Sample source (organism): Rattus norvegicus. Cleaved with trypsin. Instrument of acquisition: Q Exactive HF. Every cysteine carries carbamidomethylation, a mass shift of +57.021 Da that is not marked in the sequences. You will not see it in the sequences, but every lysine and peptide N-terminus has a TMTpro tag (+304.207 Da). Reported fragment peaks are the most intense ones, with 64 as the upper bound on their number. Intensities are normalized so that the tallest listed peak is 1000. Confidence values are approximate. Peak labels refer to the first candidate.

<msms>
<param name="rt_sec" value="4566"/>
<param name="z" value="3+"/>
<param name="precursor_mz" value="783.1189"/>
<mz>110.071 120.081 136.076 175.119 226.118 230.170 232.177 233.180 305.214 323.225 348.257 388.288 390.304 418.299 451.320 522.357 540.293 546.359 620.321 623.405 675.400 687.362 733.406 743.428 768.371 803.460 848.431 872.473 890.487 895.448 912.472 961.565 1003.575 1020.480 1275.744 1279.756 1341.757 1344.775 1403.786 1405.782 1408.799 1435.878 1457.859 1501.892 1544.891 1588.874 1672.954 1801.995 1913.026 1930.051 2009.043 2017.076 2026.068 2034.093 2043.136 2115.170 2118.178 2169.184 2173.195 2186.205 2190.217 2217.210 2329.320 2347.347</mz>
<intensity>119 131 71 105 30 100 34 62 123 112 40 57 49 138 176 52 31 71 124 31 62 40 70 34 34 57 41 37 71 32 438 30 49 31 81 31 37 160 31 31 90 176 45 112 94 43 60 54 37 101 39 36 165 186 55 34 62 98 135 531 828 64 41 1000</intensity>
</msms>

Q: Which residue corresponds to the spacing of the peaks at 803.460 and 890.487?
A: The interval measures 87.027 and matches serine (S), residue mass 87.032.

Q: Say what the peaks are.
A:
- 175.12: y1 +R
- 540.29: y4 +FAF
- 687.36: y5 +F
- 912.47: y7 +PQ
- 1344.78: y8 +K
- 1457.86: y9 +I
- 1544.89: y10 +S
- 1672.95: y11 +Q
- 1802.00: y12 +E
- 1930.05: y13 +Q
- 418.30: b1 +L
- 546.36: b2 +Q
- 675.40: b3 +E
- 803.46: b4 +Q
- 890.49: b5 +S
- 1003.58: b6 +I
- 1435.88: b7 +K
- 895.45: y7-NH3
- 1913.03: y13-NH3
- 872.47: b5-H2O
- 390.30: a1
- 2347.35: parent
- 120.08: immonium F
- 305.21: whole tag

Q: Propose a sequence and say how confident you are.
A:
#1 LQEQSIKPQFFAFR | very high

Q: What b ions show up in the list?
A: b1, b2, b3, b4, b5, b6 and b7.